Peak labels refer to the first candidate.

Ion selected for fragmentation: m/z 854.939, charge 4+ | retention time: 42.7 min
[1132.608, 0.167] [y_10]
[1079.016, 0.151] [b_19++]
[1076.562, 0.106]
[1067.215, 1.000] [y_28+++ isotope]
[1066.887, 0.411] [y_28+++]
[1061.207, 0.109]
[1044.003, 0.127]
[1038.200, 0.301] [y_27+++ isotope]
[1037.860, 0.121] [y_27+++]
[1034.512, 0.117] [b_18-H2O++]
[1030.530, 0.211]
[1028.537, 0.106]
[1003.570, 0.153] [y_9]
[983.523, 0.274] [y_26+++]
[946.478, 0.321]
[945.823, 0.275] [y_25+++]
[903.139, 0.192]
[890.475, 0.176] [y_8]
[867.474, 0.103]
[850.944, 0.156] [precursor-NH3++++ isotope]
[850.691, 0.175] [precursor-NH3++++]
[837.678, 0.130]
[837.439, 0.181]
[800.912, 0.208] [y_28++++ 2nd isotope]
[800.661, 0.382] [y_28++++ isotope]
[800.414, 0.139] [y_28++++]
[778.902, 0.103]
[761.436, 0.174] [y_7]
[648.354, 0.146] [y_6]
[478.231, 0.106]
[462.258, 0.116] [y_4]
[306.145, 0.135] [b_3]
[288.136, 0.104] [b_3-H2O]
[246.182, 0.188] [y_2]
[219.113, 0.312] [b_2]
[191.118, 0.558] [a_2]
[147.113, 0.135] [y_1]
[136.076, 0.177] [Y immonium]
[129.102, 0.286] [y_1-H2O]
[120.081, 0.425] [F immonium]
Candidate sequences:
#1 AFSYLEQTHERPPSAEEIAKELELSVSEVK [0.90]
Mods: none | Molecular formula: C151H238N38O52 | Calculated monoisotopic mass: 3415.7147 Da | Backbone bonds with an ion: 13 of 29 | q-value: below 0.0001 | Source protein: RNA polymerase, sigma 70 subunit, RpoD subfamily (Celly_2936, F0RC89) | Position in protein: 141-170 | Organism: Cellulophaga lytica | Observed mass: 3415.727 Da

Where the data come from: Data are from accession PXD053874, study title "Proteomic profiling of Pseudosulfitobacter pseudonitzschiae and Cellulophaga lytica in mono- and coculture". Species listed for the study: Cellulophaga lytica and Pseudosulfitobacter pseudonitzschiae. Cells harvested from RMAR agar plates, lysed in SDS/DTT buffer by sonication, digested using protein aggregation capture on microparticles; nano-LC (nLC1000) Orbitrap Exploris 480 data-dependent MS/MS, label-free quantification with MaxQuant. Experimental condition: material: cells from agar colonies; medium: RMAR agar (1.2% agar). Cleaved with trypsin. Instrument: Orbitrap Exploris 480, HCD.